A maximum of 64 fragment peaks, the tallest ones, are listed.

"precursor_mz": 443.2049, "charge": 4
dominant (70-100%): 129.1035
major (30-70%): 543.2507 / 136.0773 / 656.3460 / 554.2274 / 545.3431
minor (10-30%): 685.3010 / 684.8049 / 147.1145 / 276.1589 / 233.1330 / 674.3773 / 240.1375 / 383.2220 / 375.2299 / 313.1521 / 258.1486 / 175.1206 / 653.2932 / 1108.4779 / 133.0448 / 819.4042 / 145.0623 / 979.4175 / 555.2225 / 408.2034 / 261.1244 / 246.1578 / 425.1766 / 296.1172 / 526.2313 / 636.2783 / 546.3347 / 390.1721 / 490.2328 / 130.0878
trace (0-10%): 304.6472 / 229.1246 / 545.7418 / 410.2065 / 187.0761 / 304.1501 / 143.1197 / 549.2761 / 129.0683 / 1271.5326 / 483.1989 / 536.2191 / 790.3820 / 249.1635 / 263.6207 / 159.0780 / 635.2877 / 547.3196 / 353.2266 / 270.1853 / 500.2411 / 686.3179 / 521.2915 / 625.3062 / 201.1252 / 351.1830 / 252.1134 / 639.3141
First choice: SGEKPYEC[Carbamidomethyl]YIC[Carbamidomethyl]HAR - 99%
PTMs: carbamidomethylation on C8 and carbamidomethylation on C11
Elemental formula: C75H112N22O24S2
Theoretical neutral mass: 1768.7661 Da
Backbone bonds with an ion: 11 of 13
Neutral mass: 1768.790 Da
Annotated peaks: [(175.1206, "y1"), (246.1578, "y2"), (383.2220, "y3"), (543.2507, "y4"), (656.3460, "y5"), (819.4042, "y6"), (410.2065, "y6++"), (979.4175, "y7"), (1108.4779, "y8"), (1271.5326, "y9"), (636.2783, "y9++"), (684.8049, "y10++"), (145.0623, "b2"), (526.2313, "y4-NH3"), (263.6207, "y4-NH3++"), (639.3141, "y5-NH3"), (545.7418, "y8-H2O++"), (685.3010, "b11-H2O++"), (390.1721, "int. PYE"), (133.0448, "imm(C(cam))"), (136.0773, "imm(Y)")]

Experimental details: Species of origin: Homo sapiens. Conditions of this sample: strain: HK-2; material: cells. The proteins underwent trypsin digestion. The spectra come from Q Exactive, and fragmentation was by HCD.